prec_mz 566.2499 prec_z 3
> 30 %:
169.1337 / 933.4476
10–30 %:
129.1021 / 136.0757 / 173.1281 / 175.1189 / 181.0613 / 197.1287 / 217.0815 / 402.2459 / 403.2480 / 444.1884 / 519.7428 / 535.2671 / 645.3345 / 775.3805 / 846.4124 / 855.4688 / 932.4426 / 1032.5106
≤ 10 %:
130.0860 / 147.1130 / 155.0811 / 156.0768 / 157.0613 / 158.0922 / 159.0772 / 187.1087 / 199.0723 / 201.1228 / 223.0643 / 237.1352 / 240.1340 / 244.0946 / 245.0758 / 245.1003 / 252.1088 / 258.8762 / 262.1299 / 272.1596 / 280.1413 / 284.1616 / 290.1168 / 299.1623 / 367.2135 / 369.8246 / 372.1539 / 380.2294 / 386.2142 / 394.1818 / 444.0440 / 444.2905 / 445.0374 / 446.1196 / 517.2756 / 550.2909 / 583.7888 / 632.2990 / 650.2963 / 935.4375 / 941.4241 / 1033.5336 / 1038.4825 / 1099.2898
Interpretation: DENGDKPGPHDLSC(cam)R
How sure: 99%
Molecular formula: C67H105N23O27S
Monoisotopic mass: 1695.7271 Da
Error: +0.5 ppm
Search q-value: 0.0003
Precursor neutral mass: 1695.728 Da
Fragment ions: 175.1189 (y1), 217.0815 (a2), 519.7428 (y9^2+), 535.2671 (y4), 1038.4825 (y9), 583.7888 (y10^2+), 650.2963 (y5), 394.1818 (y6^2+), 941.4241 (y8), 245.0758 (b2), 632.2990 (y11-H2O^2+), 158.0922 (y1-NH3)

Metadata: Proteins were digested with trypsin. The instrument in this experiment was Q Exactive; ions were fragmented by HCD.